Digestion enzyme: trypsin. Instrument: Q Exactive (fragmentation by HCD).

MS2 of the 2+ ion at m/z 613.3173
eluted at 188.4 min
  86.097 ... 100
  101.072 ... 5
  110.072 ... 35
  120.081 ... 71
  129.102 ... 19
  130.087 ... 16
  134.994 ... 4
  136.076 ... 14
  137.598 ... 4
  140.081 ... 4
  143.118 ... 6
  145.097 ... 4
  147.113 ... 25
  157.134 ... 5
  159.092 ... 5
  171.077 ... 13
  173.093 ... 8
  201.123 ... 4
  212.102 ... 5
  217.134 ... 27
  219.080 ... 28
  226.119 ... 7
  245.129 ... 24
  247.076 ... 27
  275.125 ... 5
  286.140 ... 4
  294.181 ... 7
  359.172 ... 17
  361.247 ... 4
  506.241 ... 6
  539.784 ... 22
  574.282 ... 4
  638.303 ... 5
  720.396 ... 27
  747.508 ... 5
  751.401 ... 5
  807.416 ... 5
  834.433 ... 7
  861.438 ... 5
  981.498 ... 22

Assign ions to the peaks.
imm L/I = 86.10, imm F = 120.08, y6 = 720.40, a2 = 217.13, y1 = 147.11, b2 = 245.13, y8 = 981.50, y9++ = 539.78, y1-H2O = 129.10, internal PFN = 359.17, y1-NH3 = 130.09, y7 = 834.43, b4 = 506.24, internal NP = 212.10, y3 = 361.25

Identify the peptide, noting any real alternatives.
FPFNPFDLTK
ID confidence: near certain, 99%